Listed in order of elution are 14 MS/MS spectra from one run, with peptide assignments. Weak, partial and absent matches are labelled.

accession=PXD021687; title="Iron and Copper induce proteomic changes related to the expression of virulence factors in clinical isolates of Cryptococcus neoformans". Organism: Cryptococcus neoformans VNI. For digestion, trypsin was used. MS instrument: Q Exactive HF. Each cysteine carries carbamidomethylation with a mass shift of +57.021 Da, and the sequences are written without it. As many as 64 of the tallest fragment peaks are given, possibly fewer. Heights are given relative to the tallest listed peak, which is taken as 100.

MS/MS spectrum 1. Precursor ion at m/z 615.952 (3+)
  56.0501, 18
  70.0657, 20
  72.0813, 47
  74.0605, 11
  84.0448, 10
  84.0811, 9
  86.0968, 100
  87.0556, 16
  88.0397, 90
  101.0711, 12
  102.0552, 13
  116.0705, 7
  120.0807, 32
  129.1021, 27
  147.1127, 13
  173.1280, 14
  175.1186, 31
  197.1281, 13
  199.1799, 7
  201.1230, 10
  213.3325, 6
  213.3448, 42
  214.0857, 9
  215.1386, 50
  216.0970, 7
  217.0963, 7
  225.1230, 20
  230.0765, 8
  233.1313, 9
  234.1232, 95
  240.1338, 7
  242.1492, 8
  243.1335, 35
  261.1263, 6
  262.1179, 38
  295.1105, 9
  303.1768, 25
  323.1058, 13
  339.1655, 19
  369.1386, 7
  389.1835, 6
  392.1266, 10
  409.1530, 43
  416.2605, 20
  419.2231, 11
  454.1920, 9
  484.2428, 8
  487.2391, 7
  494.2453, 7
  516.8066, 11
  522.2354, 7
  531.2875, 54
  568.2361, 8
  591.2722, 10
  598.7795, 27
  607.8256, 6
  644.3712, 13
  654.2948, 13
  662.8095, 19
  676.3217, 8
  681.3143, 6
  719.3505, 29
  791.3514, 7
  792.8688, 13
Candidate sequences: {"NFM[+15.9949]IQGGDFTKGDGTGGK": 0.90}
Cleavages seen: 8 of 17
Protein: Peptidyl-prolyl cis-trans isomerase (CNAG_03486, J9VTG3)
Order taken from the database: N1-F2, G6-D8, F9-K11, G12-D13, G14-G17
Assigned peaks: y1(2+) = 74.0605, Imm-Q-NH3 = 84.0448, Imm-K-NH3 = 84.0811, Imm-L/I = 86.0968, a1 = 87.0556, Imm-D = 88.0397, Imm-Q = 101.0711, Imm-F = 120.0807, y1-H2O = 129.1021, y1 = 147.1127, internal GTG = 216.0970, internal GGD = 230.0765, a2 = 234.1232, b2 = 262.1179, internal M[+15.9949]IQ = 389.1835, b3-NH3 = 392.1266, b3 = 409.1530, y5 = 419.2231, y10(2+) = 484.2428, a4 = 494.2453, b4 = 522.2354, y7 = 591.2722, y13(2+) = 598.7795, y14-NH3(2+) = 654.2948, y14(2+) = 662.8095, y15(2+) = 719.3505, y16(2+) = 792.8688

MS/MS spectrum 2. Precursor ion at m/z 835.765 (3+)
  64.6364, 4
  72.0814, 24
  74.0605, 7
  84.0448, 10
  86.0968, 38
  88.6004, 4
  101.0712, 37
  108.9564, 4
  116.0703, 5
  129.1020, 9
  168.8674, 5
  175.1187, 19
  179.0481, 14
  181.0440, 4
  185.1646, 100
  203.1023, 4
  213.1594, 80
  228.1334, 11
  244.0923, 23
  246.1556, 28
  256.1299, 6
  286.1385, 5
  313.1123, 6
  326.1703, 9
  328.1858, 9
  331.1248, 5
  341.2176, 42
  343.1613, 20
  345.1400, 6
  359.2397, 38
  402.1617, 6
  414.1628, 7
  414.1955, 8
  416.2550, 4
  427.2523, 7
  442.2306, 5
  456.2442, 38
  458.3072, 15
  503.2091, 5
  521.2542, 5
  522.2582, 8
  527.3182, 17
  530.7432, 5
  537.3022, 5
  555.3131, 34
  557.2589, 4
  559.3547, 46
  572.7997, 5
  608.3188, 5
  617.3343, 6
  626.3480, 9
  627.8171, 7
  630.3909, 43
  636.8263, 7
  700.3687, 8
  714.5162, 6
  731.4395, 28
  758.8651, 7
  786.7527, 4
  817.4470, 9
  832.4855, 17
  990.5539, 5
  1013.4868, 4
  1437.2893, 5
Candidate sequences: {"LVQDVASKTNDTAGDGTTTATVLAR": 0.99}
Cleavages seen: 15 of 24
Protein: Hsp60-like protein (CNAG_03891, J9VJ21)
Order taken from the database: L1-V2, S7-T12, A13-D15, G16-T17
Assigned peaks: Imm-V = 72.0814, Imm-T = 74.0605, Imm-Q-NH3 = 84.0448, Imm-L/I = 86.0968, Imm-Q = 101.0712, y1 = 175.1187, a2 = 185.1646, internal TT = 203.1023, b2 = 213.1594, internal VQ = 228.1334, internal QD = 244.0923, y2 = 246.1556, internal DVA = 286.1385, internal TND-H2O = 313.1123, internal TND = 331.1248, b3 = 341.2176, internal VQD = 343.1613, internal DTAG = 345.1400, y3 = 359.2397, internal NDTA = 402.1617, internal QDVA = 414.1955, internal VQDV = 442.2306, b4 = 456.2442, y4 = 458.3072, a5 = 527.3182, b5-H2O = 537.3022, b5 = 555.3131, y5 = 559.3547, y12-H2O(2+) = 572.7997, y13-H2O(2+) = 608.3188, b6 = 626.3480, b12-H2O(2+) = 627.8171, y6 = 630.3909, b12(2+) = 636.8263, y7 = 731.4395, y8 = 832.4855, y10 = 990.5539

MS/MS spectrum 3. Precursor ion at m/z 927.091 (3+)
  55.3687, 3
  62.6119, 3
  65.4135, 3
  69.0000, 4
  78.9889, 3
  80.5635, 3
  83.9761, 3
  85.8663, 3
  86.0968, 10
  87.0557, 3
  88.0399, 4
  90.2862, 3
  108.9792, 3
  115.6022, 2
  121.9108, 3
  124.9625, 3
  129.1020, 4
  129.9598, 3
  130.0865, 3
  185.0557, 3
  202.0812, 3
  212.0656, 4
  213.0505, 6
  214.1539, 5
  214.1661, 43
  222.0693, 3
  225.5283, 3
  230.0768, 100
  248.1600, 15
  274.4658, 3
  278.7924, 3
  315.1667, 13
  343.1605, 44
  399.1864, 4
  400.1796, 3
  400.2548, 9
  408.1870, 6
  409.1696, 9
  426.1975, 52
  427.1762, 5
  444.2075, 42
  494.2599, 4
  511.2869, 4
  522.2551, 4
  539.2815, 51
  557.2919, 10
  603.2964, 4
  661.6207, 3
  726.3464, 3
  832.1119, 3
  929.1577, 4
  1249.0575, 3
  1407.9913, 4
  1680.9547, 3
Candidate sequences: {"DNLTLWTSDM[+15.9949]NEPEKEEKPEETK": 0.90}
Cleavages seen: 6 of 22
Protein: Protein BMH2 (CNAG_05235, J9VS17)
Order taken from the database: D1-N2, W6-K18, P19-E21, T22-K23
Assigned peaks: Imm-L/I = 86.0968, Imm-N = 87.0557, a1 = 88.0399, y1-H2O = 129.1020, y1-NH3 = 130.0865, a2 = 202.0812, b2-H2O = 212.0656, b2-NH3 = 213.0505, b2 = 230.0768, y2 = 248.1600, a3 = 315.1667, b3 = 343.1605, b4-H2O = 426.1975, b4 = 444.2075, b5-H2O = 539.2815, b5 = 557.2919, y5 = 603.2964, b6-NH3 = 726.3464

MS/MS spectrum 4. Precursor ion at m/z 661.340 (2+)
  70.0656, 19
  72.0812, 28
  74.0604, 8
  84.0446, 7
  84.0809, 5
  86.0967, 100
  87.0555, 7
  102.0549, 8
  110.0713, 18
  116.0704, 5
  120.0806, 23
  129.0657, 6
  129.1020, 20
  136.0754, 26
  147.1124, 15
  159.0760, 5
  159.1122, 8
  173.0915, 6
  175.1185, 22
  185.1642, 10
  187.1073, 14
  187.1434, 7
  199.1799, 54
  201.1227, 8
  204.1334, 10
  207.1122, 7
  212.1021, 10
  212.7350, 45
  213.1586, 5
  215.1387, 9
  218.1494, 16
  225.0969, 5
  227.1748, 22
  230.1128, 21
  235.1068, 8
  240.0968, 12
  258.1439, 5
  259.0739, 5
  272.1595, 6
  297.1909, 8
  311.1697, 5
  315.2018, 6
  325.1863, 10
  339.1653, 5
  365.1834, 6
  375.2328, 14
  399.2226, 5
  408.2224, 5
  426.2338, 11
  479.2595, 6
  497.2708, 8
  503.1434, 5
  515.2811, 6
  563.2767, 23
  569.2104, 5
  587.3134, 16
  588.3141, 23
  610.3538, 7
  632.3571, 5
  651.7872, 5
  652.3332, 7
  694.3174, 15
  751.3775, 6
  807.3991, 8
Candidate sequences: {"AGTLTALMGSSGAGK": 0.99}
Cleavages seen: 7 of 14
Protein: ABC transporter (CNAG_07799, J9VIF5)
Order taken from the database: A1-G2, L4-A6, G9-A13
Assigned peaks: Imm-T = 74.0604, Imm-K-NH3 = 84.0809, Imm-L/I = 86.0967, b2 = 129.0657, y1-H2O = 129.1020, y1 = 147.1124, y2-NH3 = 187.1073, y2 = 204.1334, b3-H2O = 212.1021, b3 = 230.1128, y3-NH3 = 258.1439, internal GTL = 272.1595, b4-H2O = 325.1863, b5-H2O = 426.2338, b6-H2O = 497.2708, b6 = 515.2811, y7 = 563.2767, b7-H2O = 610.3538, precursor-H2O(2+) = 652.3332, y8 = 694.3174, y9 = 807.3991

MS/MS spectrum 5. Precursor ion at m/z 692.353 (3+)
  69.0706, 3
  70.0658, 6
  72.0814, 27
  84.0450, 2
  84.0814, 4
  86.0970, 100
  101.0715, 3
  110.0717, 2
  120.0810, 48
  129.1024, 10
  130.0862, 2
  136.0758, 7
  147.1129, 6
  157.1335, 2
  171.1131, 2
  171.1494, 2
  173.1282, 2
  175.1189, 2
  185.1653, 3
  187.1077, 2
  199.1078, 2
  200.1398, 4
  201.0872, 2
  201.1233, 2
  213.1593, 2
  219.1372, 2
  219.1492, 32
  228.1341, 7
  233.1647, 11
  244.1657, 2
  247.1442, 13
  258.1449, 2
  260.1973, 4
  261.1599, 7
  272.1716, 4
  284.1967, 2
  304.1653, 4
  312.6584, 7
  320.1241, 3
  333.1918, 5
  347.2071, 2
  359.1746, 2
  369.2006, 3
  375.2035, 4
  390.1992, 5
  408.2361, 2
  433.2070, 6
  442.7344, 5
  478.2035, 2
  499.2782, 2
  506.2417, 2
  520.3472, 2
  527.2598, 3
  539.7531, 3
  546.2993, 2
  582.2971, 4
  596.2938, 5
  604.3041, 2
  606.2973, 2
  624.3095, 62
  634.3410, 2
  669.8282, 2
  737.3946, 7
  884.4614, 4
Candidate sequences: {"VFGAMKGASDGGIFIPHNEK": 0.99}
Cleavages seen: 12 of 19
Protein: Large subunit ribosomal protein L5e (CNAG_02928, J9VMD3)
Order taken from the database: V1-F2, G7-G12, N18-E19
Assigned peaks: Imm-P = 70.0658, Imm-V = 72.0814, Imm-E-H2O = 84.0450, Imm-K-NH3 = 84.0814, Imm-L/I = 86.0970, Imm-H = 110.0717, Imm-F = 120.0810, y1-H2O = 129.1024, y1-NH3 = 130.0862, y1 = 147.1129, internal GI = 171.1131, a2 = 219.1492, internal GGI = 228.1341, internal IF-CO = 233.1647, b2 = 247.1442, y2-H2O = 258.1449, internal IF = 261.1599, b3 = 304.1653, y5(2+) = 312.6584, a4 = 347.2071, y6(2+) = 369.2006, b4 = 375.2035, y3 = 390.1992, y7(2+) = 442.7344, internal PHNE = 478.2035, y8(2+) = 499.2782, b5 = 506.2417, y4 = 527.2598, b12(2+) = 539.7531, b13(2+) = 596.2938, y5-H2O = 606.2973, y5 = 624.3095, b6 = 634.3410, b14(2+) = 669.8282, y6 = 737.3946, y7 = 884.4614

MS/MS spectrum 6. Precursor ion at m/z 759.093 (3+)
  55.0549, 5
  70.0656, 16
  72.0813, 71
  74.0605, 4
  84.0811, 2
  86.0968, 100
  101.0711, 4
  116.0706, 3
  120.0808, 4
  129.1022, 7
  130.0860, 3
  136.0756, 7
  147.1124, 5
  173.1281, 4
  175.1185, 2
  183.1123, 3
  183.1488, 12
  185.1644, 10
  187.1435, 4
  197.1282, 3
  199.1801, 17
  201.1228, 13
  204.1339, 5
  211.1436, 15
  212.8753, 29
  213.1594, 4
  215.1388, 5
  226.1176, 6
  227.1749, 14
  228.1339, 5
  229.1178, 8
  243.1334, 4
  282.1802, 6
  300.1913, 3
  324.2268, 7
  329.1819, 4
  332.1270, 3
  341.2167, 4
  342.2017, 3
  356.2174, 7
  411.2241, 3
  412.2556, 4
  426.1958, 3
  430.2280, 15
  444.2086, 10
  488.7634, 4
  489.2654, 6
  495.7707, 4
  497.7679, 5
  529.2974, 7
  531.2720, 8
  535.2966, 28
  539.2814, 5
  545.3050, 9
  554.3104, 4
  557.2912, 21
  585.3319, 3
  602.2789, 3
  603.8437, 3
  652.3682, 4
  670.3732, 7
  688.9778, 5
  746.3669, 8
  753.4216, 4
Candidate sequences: {"VTVVGGHSGVTIVPLLSQTPEGK": 0.99}
Cleavages seen: 11 of 22
Protein: Malate dehydrogenase (CNAG_03225, J9VXN5)
Order taken from the database: V1-T2, V4-T11, S17-Q18, P20-E21
Assigned peaks: Imm-P = 70.0656, Imm-V = 72.0813, y1(2+) = 74.0605, Imm-K-NH3 = 84.0811, Imm-L/I = 86.0968, Imm-Q = 101.0711, y1-H2O = 129.1022, y1-NH3 = 130.0860, y1 = 147.1124, a2 = 173.1281, b2-H2O = 183.1123, internal PL-CO = 183.1488, internal IV-CO = 185.1644, internal TI-CO = 187.1435, internal VP = 197.1282, internal LL-CO = 199.1801, b2 = 201.1228, y2 = 204.1339, internal PL = 211.1436, internal IV = 213.1594, internal TI = 215.1388, internal LL = 227.1749, b3-H2O = 282.1802, b3 = 300.1913, internal PLL = 324.2268, internal LSQ = 329.1819, y4 = 430.2280, b11-H2O(2+) = 488.7634, b11(2+) = 497.7679, y5 = 531.2720, y10(2+) = 535.2966, b12-H2O(2+) = 545.3050, b12(2+) = 554.3104, b13(2+) = 603.8437, b14(2+) = 652.3682, y7 = 746.3669, precursor-NH3(3+) = 753.4216

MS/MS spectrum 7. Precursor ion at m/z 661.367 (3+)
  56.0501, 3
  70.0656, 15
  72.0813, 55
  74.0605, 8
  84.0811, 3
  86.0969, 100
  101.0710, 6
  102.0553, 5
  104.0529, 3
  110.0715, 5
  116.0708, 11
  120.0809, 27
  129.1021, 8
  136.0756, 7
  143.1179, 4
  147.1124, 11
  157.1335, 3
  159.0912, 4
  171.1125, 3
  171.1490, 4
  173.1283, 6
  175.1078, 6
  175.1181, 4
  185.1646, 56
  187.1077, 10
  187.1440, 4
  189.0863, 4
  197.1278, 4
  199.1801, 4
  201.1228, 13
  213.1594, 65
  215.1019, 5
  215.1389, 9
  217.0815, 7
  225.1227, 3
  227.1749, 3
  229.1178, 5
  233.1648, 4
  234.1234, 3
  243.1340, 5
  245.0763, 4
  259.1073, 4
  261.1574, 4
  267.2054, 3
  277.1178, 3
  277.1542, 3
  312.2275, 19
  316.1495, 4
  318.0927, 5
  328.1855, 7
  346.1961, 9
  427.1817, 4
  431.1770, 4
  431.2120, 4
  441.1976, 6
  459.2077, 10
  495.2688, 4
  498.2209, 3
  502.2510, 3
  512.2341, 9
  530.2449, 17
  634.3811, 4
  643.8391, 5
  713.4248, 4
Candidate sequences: {"VLVIDSDLEGSTGLSVIHK": 0.60, "another sequence or form": 0.40}
Assigned peaks: Imm-V = 72.0813, y1(2+) = 74.0605, Imm-K-NH3 = 84.0811, Imm-L/I = 86.0969, Imm-E = 102.0553, Imm-H = 110.0715, y1-H2O = 129.1021, internal GL-CO = 143.1179, y1 = 147.1124, internal GL = 171.1125, internal LS-CO = 173.1283, a2 = 185.1646, internal SV = 187.1077, internal ST = 189.0863, internal LS = 201.1228, b2 = 213.1594, internal LE-CO = 215.1389, internal LE-H2O = 225.1227, internal ID = 229.1178, internal LE = 243.1340, b3 = 312.2275, internal IDS = 316.1495, internal DSD = 318.0927, internal VID = 328.1855, internal IDSD = 431.1770

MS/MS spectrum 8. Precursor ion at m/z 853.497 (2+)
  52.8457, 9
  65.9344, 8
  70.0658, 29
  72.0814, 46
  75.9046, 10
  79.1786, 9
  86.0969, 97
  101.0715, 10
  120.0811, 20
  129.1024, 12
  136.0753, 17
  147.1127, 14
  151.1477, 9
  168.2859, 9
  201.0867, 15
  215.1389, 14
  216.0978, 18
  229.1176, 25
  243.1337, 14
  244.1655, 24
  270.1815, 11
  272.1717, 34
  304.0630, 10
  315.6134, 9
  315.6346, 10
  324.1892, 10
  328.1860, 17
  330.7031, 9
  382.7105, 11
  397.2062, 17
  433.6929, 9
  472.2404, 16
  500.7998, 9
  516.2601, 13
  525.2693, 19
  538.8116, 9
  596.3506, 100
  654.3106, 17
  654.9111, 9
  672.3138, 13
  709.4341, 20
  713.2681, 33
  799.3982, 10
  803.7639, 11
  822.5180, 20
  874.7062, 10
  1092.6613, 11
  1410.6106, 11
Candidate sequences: {"EALTGAEIVIIPAGVPR": 0.90}
Cleavages seen: 7 of 16
Protein: Malate dehydrogenase (CNAG_03225, J9VXN5)
Order taken from the database: E1-A2, L3-G5, A6-E7, I8-V9, P12-V15, P16-R17
Assigned peaks: Imm-P = 70.0658, Imm-V = 72.0814, Imm-L/I = 86.0969, b2 = 201.0867, internal LT = 215.1389, internal EI = 243.1337, y2 = 272.1717, b4-H2O = 397.2062, b5 = 472.2404, b6-H2O = 525.2693, y6 = 596.3506, b7-H2O = 654.3106, b7 = 672.3138, y7 = 709.4341, y8 = 822.5180

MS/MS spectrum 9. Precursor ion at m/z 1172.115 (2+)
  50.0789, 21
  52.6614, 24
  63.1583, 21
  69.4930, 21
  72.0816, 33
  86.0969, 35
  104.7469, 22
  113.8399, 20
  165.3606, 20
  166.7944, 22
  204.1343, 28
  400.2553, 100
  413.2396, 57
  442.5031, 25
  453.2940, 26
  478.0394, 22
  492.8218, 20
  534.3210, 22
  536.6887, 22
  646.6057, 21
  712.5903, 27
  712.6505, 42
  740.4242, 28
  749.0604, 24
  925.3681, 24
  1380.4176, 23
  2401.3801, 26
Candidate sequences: {"LVEAIDVSMDQAALTGESLPVGK": 0.60, "another sequence or form": 0.40}
Assigned peaks: Imm-V = 72.0816, Imm-L/I = 86.0969, y2 = 204.1343, y4 = 400.2553, b4 = 413.2396, b7 = 740.4242

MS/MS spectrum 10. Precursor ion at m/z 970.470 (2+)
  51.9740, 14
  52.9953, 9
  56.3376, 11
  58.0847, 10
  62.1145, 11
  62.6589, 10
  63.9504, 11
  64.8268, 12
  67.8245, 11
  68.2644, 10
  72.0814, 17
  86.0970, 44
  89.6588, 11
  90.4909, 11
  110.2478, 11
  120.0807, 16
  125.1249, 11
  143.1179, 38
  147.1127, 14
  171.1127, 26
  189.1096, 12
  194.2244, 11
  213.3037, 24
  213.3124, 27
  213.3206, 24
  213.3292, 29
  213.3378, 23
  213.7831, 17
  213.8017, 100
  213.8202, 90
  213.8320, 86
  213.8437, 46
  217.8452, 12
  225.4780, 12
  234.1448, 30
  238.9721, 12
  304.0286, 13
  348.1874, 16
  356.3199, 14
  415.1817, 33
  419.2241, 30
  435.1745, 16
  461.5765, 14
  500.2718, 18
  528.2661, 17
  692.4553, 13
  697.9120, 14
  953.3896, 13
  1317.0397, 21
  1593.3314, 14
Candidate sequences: {"GIEDLDFFIGDEAVANSK": 0.90}
Cleavages seen: 7 of 17
Protein: Actin binding protein (CNAG_01402, J9VSN6)
Order taken from the database: G1-I2, E3-D4, D6-V14
Assigned peaks: Imm-V = 72.0814, Imm-L/I = 86.0970, Imm-F = 120.0807, a2 = 143.1179, y1 = 147.1127, b2 = 171.1127, y2 = 234.1448, y3 = 348.1874, b4 = 415.1817, y4 = 419.2241, a5 = 500.2718, b5 = 528.2661

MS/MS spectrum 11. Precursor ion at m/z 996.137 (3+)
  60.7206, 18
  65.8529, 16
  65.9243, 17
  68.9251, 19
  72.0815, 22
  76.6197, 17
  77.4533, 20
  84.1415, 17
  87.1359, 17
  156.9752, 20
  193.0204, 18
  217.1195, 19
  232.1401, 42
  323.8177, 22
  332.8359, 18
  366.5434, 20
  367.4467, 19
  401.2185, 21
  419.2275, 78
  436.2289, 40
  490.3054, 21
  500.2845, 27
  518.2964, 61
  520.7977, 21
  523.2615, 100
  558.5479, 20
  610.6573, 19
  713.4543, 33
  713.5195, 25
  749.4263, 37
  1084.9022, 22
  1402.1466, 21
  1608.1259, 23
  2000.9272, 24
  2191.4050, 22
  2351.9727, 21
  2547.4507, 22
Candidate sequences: {"VTAFVPNDGCLNFTDENDEVLISGFGR": 0.60, "another sequence or form": 0.40}
Assigned peaks: Imm-V = 72.0815, y2 = 232.1401, b4-H2O = 401.2185, b4 = 419.2275, y4 = 436.2289, b5-H2O = 500.2845, b5 = 518.2964, y5 = 523.2615, y7 = 749.4263

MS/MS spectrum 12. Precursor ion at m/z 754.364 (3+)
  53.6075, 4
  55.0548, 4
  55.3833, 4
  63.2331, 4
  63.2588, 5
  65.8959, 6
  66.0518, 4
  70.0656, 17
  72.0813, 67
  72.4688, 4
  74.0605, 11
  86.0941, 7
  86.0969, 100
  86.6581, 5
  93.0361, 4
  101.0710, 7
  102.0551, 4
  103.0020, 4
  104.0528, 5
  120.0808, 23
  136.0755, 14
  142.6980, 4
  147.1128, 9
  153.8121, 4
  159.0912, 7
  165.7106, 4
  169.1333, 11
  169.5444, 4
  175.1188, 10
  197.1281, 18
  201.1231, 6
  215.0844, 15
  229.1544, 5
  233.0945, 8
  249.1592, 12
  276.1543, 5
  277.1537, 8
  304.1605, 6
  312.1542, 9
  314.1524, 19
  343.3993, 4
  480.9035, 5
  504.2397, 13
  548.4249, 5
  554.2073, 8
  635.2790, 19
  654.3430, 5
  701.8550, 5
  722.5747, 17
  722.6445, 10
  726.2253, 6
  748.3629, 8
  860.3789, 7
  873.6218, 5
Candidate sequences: {"LYDTYGFPVDLTQIMAEER": 0.90}
Cleavages seen: 7 of 18
Protein: Alanine--tRNA ligase (ALA1, J9VWG2)
Order taken from the database: L1-Y2, D3-F7, P8-Q13, A16-E17
Assigned peaks: Imm-P = 70.0656, Imm-V = 72.0813, Imm-T = 74.0605, Imm-L/I = 86.0969, Imm-Q = 101.0710, Imm-E = 102.0551, Imm-M = 104.0528, Imm-F = 120.0808, Imm-Y = 136.0755, internal PV-CO = 169.1333, y1 = 175.1188, internal PV = 197.1281, a2 = 249.1592, b2 = 277.1537, y2 = 304.1605, internal PVD = 312.1542, y4 = 504.2397, y5 = 635.2790, internal PVDLTQ = 654.3430, y6 = 748.3629, b7 = 860.3789

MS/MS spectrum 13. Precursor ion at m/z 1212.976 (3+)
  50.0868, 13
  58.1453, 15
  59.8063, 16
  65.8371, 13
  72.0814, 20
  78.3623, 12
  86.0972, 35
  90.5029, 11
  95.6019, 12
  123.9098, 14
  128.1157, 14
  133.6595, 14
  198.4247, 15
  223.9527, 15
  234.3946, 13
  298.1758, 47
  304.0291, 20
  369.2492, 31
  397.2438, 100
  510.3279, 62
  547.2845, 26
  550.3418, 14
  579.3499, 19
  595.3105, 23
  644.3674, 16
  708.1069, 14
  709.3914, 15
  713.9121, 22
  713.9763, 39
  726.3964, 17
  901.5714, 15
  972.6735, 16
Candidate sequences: {"SPLVLSEFMGTAPSFASALQINPHDLLGVAQAINK": 0.60, "another sequence or form": 0.40}
Assigned peaks: Imm-V = 72.0814, Imm-L/I = 86.0972, b3 = 298.1758, a4 = 369.2492, b4 = 397.2438, b5 = 510.3279, b6-H2O = 579.3499, y6 = 644.3674, b7 = 726.3964

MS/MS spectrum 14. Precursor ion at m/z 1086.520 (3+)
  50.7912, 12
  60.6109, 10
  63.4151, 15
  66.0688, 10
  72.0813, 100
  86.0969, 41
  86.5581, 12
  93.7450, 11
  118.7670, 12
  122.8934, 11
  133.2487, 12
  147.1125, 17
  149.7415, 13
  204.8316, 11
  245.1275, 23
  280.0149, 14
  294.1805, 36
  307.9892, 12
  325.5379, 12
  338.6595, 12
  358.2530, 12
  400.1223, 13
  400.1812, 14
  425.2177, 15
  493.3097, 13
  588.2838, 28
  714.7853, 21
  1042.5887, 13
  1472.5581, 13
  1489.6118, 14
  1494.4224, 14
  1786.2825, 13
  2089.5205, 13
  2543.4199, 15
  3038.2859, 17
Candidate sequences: {"NAIEHGDLEVVAVNDPFIDLDYMVYMFK": 0.60, "another sequence or form": 0.40}
Assigned peaks: Imm-V = 72.0813, Imm-L/I = 86.0969, y1 = 147.1125, y2 = 294.1805, internal AVND = 400.1812, y3 = 425.2177, y4 = 588.2838